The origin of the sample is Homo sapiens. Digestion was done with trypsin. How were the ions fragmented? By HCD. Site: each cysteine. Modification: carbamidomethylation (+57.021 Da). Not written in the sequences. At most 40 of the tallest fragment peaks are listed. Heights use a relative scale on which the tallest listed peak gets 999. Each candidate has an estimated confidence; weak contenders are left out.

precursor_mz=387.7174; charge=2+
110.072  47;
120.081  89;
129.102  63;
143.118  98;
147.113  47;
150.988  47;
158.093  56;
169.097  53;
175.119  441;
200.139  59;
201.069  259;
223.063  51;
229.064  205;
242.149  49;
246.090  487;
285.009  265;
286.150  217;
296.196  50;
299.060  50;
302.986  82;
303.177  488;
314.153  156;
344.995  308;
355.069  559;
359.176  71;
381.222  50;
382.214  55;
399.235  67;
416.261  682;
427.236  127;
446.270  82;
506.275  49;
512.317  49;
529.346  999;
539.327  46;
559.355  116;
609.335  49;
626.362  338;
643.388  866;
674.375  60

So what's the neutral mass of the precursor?
In daltons, 773.420, from (m/z − 1.00728) × 2.

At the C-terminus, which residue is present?
Arginine, R.

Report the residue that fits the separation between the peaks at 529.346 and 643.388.
A residue mass of 114.043, that of asparagine (N), matches the observed gap of 114.042.

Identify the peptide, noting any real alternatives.
MNLLQR (99%)

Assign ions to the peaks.
158.093 -> y1-NH3; 175.119 -> y1; 229.064 -> b2-NH3; 242.149 -> int. LQ; 246.090 -> b2; 286.150 -> y2-NH3; 303.177 -> y2; 359.176 -> b3; 399.235 -> y3-NH3; 416.261 -> y3; 512.317 -> y4-NH3; 529.346 -> y4; 626.362 -> y5-NH3; 643.388 -> y5